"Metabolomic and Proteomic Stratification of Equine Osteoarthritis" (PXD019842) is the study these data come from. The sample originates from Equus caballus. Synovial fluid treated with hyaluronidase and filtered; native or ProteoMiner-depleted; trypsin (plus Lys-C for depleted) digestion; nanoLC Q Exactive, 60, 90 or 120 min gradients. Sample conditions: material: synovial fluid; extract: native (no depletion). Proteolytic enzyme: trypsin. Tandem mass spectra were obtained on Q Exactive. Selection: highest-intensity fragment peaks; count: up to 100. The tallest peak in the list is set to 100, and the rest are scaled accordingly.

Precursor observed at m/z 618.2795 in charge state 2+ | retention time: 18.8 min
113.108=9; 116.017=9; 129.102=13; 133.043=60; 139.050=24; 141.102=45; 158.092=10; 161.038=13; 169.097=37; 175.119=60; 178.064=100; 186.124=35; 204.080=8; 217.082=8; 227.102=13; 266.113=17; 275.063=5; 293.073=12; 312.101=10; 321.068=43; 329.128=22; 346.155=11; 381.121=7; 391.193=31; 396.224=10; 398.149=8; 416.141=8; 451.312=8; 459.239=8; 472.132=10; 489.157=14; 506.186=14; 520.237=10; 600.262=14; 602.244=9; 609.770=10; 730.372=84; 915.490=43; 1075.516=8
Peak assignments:
175.119	y1
391.193	y3
520.237	y4
730.372	y6
915.490	y7
1075.516	y8
321.068	b2
506.186	b3
158.092	y1-NH3
600.262	y5-NH3
489.157	b3-NH3
602.244	b4-NH3
133.043	a1
293.073	a2
609.770	precursor-NH3²⁺
217.082	int(ES)
227.102	int(PE)
346.155	int(C(+57.02)K(+57.02))
459.239	int(C(+57.02)K(+57.02)L)
Assignment: C(+57.02)C(+57.02)K(+57.02)LPESER [fairly high, 90%]
Modified residues: carbamidomethylation on C1, carbamidomethylation on C2 and carbamidomethylation on K3; Chemical formula: C48H82N16O18S2; Calculated mass: 1234.5434 Da; Share of listed intensity explained: 54%; Bonds covered: 6 of 8; Neutral mass: 1234.544 Da; Residues the ladder does not order: L4-P5, S7-E8